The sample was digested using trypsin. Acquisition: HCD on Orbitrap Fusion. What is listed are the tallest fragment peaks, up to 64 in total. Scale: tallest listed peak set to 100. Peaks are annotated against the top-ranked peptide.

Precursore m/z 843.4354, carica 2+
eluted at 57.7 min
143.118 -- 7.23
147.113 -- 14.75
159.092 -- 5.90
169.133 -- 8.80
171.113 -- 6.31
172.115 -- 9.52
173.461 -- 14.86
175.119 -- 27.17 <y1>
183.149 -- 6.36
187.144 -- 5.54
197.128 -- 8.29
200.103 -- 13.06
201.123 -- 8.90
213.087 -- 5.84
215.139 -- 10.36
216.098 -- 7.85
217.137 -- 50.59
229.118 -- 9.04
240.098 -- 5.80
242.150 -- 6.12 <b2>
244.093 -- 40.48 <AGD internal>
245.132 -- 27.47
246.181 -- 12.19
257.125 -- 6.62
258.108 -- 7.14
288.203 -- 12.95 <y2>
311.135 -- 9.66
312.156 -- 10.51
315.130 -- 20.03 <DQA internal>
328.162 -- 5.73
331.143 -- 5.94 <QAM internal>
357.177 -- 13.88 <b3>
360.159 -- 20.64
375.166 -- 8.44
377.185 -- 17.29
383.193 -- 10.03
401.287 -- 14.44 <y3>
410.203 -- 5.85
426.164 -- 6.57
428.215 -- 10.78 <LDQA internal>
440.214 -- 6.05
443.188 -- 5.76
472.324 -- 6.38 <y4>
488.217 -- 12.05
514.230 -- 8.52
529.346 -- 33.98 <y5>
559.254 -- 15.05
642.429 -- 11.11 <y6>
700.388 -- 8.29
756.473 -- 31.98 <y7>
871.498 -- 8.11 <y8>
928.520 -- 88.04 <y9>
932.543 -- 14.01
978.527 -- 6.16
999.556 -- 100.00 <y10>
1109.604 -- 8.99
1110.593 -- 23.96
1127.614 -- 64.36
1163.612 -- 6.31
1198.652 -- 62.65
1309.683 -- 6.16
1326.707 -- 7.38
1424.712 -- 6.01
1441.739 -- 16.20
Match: QLDQAMAGDNIGALLR
Match confidence: 90%
Close rivals: QLDAQMAGDNIGALLR [10%]
The order of two neighbouring residues is in doubt.
Elemental formula: C70H120N22O24S
Mass error: -0.2 ppm
Bonds covered: 12 of 15